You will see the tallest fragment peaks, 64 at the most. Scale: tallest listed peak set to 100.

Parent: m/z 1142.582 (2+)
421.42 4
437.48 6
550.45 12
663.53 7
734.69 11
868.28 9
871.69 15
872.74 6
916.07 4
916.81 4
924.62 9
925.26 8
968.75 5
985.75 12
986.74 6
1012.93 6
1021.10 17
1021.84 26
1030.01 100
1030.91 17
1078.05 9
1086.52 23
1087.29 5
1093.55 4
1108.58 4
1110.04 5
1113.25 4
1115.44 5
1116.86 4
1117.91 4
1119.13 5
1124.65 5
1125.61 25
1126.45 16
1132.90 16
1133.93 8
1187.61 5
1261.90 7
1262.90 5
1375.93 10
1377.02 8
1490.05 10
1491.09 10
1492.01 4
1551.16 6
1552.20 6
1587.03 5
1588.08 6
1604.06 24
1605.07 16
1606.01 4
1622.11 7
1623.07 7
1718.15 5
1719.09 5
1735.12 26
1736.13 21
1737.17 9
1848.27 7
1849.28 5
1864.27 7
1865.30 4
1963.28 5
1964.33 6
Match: (ac)-ALPLLMNNNEFNHALEVFR, very strong, 99%
Mods: acetylation on the N-terminus; Theoretical neutral mass: 2283.1470 Da; Intensity explained: 60%; Bond coverage: 15 of 18; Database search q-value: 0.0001; Observed mass: 2283.149 Da
Fragment assignments:
421.42 4 y3+
437.48 6 b4+
550.45 12 y4+
663.53 7 ?
734.69 11 y6+
868.28 9 y14++ or b15++
871.69 15 y7+
872.74 6 y7+ iso1
916.07 4 ?
916.81 4 ?
924.62 9 y15++
925.26 8 ?
968.75 5 y8-NH3+
985.75 12 y8+
986.74 6 y8+ iso1
1012.93 6 ?
1021.10 17 ?
1021.84 26 ?
1030.01 100 y17++
1030.91 17 ?
1078.05 9 ?
1086.52 23 y18++
1087.29 5 ?
1093.55 4 ?
1108.58 4 ?
1110.04 5 ?
1113.25 4 ?
1115.44 5 ?
1116.86 4 ?
1117.91 4 ?
1119.13 5 ?
1124.65 5 ?
1125.61 25 ?
1126.45 16 ?
1132.90 16 y9+
1133.93 8 ?
1187.61 5 ?
1261.90 7 y10+
1262.90 5 y10+ iso1
1375.93 10 y11+
1377.02 8 y11+ iso1
1490.05 10 y12+
1491.09 10 y12+ iso1
1492.01 4 ?
1551.16 6 b13+
1552.20 6 b13+ iso1
1587.03 5 y13-NH3+
1588.08 6 ?
1604.06 24 y13+
1605.07 16 ?
1606.01 4 ?
1622.11 7 b14+
1623.07 7 b14+ iso1
1718.15 5 ?
1719.09 5 ?
1735.12 26 y14+ or b15+
1736.13 21 ?
1737.17 9 ?
1848.27 7 y15+
1849.28 5 y15+ iso1
1864.27 7 b16+
1865.30 4 b16+ iso1
1963.28 5 b17+
1964.33 6 b17+ iso1

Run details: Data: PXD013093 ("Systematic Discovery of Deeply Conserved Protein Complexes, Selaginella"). Material from Selaginella moellendorffii was analysed. Sample conditions: run type: fraction series; material: green tissue; extract: native protein extract, size exclusion chromatography; fraction: SEC fraction 20. The peptides result from digestion with trypsin. Instrument used: Orbitrap Fusion Lumos. Fragment tolerance: 0.5 m/z.